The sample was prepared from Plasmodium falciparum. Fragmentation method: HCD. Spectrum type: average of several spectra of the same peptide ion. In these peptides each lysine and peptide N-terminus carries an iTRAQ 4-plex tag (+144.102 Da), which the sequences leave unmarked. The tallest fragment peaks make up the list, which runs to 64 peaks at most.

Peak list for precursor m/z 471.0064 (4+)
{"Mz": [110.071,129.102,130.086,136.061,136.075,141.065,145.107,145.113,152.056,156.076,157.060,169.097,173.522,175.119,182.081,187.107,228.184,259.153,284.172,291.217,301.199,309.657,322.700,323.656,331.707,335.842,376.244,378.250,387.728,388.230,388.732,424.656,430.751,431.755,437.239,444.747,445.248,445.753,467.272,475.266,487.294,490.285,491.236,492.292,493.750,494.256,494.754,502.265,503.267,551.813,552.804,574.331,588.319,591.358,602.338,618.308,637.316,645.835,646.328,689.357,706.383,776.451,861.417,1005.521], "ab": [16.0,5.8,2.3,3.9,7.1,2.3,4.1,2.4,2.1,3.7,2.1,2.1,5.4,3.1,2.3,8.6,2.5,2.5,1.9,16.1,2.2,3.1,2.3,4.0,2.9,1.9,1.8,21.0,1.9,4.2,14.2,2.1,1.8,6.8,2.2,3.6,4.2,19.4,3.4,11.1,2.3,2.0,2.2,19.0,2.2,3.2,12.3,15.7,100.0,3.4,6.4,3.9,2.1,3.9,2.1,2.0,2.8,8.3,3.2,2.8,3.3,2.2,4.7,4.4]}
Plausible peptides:
1) TKGSNNDVADVNSK - confident, 99%
PTMs: only the fixed ones
Calculated monoisotopic mass: 1879.9965 Da
Share of listed intensity explained: 64%
Bonds covered: 10 of 13
Order taken from the database: T1-S4
Fragment matches:
145.107  tag ion
291.217  y1
322.700  b4-H2O²⁺
331.707  b4²⁺
378.250  y2
388.732  b5²⁺
437.239  b6-NH3²⁺
445.753  b6²⁺
475.266  y3-NH3
492.292  y3
494.256  b7-H2O²⁺
494.754  b7-NH3²⁺
503.267  b7²⁺
552.804  b8²⁺
574.331  y4-NH3
588.319  b9²⁺
591.358  y4
637.316  b10-NH3²⁺
645.835  b10²⁺
646.328  b10²⁺ isotope
689.357  y5-NH3
706.383  y5
776.451  b5
1005.521  b7